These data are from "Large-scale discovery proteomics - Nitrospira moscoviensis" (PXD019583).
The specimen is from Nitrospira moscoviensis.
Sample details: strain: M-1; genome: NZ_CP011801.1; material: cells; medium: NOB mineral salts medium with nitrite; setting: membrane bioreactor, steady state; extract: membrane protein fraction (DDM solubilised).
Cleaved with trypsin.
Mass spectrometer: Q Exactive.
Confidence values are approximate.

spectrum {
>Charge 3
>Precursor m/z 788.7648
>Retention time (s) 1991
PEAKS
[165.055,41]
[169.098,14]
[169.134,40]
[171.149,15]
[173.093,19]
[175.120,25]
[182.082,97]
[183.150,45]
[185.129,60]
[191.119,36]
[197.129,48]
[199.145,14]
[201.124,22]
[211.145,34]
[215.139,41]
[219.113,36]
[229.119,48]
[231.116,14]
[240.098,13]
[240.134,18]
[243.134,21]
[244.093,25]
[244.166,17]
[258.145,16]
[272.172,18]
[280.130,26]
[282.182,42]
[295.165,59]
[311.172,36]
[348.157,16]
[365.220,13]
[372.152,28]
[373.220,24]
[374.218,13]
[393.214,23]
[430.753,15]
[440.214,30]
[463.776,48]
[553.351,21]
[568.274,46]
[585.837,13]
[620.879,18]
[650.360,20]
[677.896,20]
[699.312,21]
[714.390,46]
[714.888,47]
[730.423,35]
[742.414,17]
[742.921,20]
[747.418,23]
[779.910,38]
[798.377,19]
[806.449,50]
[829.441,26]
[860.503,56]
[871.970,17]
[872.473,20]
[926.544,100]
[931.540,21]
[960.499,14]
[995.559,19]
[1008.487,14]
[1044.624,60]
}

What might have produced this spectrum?
ALPAKEHIALPVNEQMVVELY 99%

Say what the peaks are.
y1 (182.082), b2 (185.129), b3 (282.182), y2 (295.165), internal PVN (311.172), internal NEQ (372.152), b8++ (430.753), internal PVNE (440.214), internal PVNEQ (568.274), b12++ (620.879), b13++ (677.896), internal PVNEQM (699.312), b14++ (742.414), b14++ isotope (742.921), b7 (747.418), b15++ (806.449), b8 (860.503), b16++ (871.970), b16++ isotope (872.473), b9 (931.540), b10 (1044.624)